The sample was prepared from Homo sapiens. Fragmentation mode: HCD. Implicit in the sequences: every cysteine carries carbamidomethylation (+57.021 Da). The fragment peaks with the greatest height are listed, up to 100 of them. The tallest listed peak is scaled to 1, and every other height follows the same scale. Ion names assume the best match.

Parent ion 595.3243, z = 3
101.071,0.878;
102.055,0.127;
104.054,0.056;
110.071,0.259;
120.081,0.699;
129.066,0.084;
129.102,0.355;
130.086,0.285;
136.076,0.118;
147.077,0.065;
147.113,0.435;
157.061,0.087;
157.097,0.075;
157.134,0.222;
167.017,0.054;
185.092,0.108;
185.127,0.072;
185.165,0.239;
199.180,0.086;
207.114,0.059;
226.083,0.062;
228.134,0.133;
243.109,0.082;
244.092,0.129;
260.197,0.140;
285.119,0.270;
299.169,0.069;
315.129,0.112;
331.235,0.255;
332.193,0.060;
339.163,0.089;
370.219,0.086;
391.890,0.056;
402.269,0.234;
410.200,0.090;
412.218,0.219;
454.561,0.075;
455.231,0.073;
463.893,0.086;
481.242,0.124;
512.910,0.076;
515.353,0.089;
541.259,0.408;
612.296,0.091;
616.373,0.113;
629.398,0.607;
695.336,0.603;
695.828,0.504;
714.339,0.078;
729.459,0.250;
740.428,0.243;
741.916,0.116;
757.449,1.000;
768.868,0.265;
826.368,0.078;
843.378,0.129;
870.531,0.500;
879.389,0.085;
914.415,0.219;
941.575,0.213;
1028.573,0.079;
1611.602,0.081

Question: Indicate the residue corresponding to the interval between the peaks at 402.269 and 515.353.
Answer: Taking the difference yields 113.084, in agreement with leucine or isoleucine (L/I), residue mass 113.084.

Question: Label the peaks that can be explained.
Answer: 101.071 immonium Q | 102.055 immonium E | 129.102 y1-H2O | 130.086 y1-NH3 | 147.077 a2 | 147.113 y1 | 157.061 b2-H2O | 260.197 y2 | 285.119 b3-H2O | 299.169 int NLA | 315.129 int NEA | 331.235 y3 | 402.269 y4 | 412.218 int PSLN | 515.353 y5 | 541.259 int PSLNE | 612.296 int PSLNEA | 629.398 y6 | 714.339 b7 | 740.428 y7-NH3 | 757.449 y7 | 826.368 b8-NH3 | 843.378 b8 | 870.531 y8 | 914.415 b9 | 941.575 y9

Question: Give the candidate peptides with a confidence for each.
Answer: SSQPSLNEAIQNLAAIK
Probability: 99%